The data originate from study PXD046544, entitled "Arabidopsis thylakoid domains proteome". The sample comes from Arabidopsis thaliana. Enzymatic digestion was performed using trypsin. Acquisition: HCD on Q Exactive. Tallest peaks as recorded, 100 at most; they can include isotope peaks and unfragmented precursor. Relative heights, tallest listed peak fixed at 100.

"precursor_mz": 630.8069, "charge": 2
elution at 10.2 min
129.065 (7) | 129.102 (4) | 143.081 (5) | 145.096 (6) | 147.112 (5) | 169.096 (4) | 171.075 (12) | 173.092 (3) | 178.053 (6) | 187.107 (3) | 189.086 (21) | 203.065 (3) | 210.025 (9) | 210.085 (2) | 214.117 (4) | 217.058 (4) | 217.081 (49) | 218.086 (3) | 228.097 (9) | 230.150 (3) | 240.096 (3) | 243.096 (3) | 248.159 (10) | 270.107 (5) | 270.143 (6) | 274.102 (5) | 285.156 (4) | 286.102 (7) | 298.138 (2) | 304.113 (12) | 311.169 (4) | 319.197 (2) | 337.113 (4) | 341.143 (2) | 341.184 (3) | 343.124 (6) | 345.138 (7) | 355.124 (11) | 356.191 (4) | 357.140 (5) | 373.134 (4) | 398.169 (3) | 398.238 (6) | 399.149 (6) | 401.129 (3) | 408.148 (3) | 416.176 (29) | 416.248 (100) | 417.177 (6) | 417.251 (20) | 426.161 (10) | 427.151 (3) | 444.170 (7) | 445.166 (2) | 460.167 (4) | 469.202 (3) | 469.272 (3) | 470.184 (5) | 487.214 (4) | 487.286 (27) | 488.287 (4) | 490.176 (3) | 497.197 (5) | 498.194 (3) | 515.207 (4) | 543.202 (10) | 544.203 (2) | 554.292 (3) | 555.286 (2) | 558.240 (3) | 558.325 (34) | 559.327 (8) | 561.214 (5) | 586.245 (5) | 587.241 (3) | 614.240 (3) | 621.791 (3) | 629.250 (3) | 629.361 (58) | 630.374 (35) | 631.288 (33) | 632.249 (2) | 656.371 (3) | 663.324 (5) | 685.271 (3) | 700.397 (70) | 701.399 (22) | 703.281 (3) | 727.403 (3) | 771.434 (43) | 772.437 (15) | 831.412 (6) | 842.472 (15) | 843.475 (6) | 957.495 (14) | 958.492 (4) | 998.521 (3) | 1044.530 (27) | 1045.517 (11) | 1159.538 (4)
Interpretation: TDSS(fo)AAAAAAPATK
Certainty: good
PTMs: formylation on S4; Formula: C51H85N15O22; Monoisotopic mass: 1259.5994 Da; Share of listed intensity explained: 61%; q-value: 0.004; Protein match: Photosystem I reaction center subunit II-1, chloroplastic (psaD1, Q9S7H1); Order taken from the database: T1-D2
Ions assigned:
m/z 147.112: y1
m/z 248.159: y2
m/z 319.197: y3
m/z 416.248: y4
m/z 487.286: y5
m/z 558.325: y6
m/z 700.397: y8
m/z 771.434: y9
m/z 842.472: y10
m/z 957.495: y11
m/z 1044.530: y12
m/z 217.081: b2
m/z 304.113: b3
m/z 490.176: b5
m/z 561.214: b6
m/z 703.281: b8
m/z 129.102: y1-18
m/z 230.150: y2-18
m/z 398.238: y4-18
m/z 469.272: y5-18
m/z 286.102: b3-18
m/z 401.129: b4-18
m/z 543.202: b6-18
m/z 614.240: b7-18
m/z 685.271: b8-18
m/z 189.086: a2
m/z 143.081: AA internal
m/z 145.096: AT-28 internal
m/z 169.096: AP internal
m/z 173.092: AT internal
m/z 203.065: DS internal
m/z 214.117: AAA internal
m/z 270.143: PAT internal
m/z 274.102: SS(fo)A internal
m/z 285.156: AAAA internal
m/z 311.169: AAAP internal
m/z 345.138: SS(fo)AA internal
m/z 218.086: b2 13C
m/z 417.251: y4 13C
m/z 488.287: y5 13C
m/z 544.203: b6-18 13C
m/z 559.327: y6 13C
m/z 701.399: y8 13C
m/z 772.437: y9 13C
m/z 843.475: y10 13C
m/z 958.492: y11 13C